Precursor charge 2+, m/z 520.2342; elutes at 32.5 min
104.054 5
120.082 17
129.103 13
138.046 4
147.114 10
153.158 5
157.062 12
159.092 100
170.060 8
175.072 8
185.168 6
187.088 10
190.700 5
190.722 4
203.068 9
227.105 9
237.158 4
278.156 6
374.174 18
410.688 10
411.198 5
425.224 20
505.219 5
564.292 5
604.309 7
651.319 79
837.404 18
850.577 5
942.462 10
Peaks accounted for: y1 +K = 147.114; y2 +M = 278.156; y3 +F = 425.224; y5 +PE = 651.319; y6 +W = 837.404; b2 +SD = 203.068; y1-H2O = 129.103; y6-NH3^2 = 410.688; a2 = 175.072; int(PE) = 227.105; int(PEF) = 374.174; int(PEFM) = 505.219; imm. M = 104.054; imm. F = 120.082; imm. W = 159.092
Assignment: SDWPEFMK [0.99]
Monoisotopic mass: 1038.4481 Da; Precursor mass error: +5.6 ppm; Explained intensity: 79%; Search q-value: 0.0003

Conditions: Species sampled: Desulfofundulus sp. TPOSR. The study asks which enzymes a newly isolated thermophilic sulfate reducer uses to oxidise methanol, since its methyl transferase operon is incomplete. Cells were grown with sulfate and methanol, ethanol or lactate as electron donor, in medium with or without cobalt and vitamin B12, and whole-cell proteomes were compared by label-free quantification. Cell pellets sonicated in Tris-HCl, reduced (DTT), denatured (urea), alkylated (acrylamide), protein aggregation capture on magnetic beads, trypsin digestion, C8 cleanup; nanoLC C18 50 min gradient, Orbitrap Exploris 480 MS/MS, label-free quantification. Conditions of this sample: strain: TPOSR (DSM 110707); genome: GCF_011393055.1; material: cells; treatment: lactate (20 mM) as electron donor; time: mid-exponential phase. Digestion protease: trypsin. Fragment spectra were generated by HCD and measured on Orbitrap Exploris 480.